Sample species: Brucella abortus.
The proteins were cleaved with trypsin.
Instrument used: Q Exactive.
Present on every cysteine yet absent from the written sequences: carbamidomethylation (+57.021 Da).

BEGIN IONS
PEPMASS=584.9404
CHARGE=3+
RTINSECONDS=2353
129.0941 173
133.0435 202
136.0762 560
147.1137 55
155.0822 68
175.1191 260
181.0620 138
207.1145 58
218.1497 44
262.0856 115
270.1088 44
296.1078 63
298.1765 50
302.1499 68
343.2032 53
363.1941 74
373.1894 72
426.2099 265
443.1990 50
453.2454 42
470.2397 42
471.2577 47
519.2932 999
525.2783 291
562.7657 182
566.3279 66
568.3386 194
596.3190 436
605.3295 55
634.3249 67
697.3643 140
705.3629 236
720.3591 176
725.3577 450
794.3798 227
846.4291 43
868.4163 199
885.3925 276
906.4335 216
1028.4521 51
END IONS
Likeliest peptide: RPGDVAECYADPGFAK (0.99)
Modified residues: only the fixed ones
Molecular formula: C76H113N21O25S
Theoretical neutral mass: 1751.7937 Da
Precursor error: +3.2 ppm
Share of listed intensity explained: 67%
Backbone bonds with an ion: 10 of 15
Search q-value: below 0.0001
Protein: UDP-glucose 4-epimerase (galE-1, F8WJQ7)
Residues: 290-305
Organism: Brucella abortus
Ion assignments: 133.0435 [Imm-C(cam)], 136.0762 [Imm-Y], 147.1137 [y1+], 155.0822 [PG internal], 218.1497 [y2+], 270.1088 [PGD internal], 302.1499 [PGF internal], 373.1894 [PGFA internal], 426.2099 [b4+], 443.1990 [b8++], 519.2932 [y5+], 525.2783 [b5+], 596.3190 [b6+], 634.3249 [y6+], 697.3643 [a7+], 705.3629 [y7+], 725.3577 [b7+], 868.4163 [y8+], 885.3925 [b8+], 1028.4521 [y9+]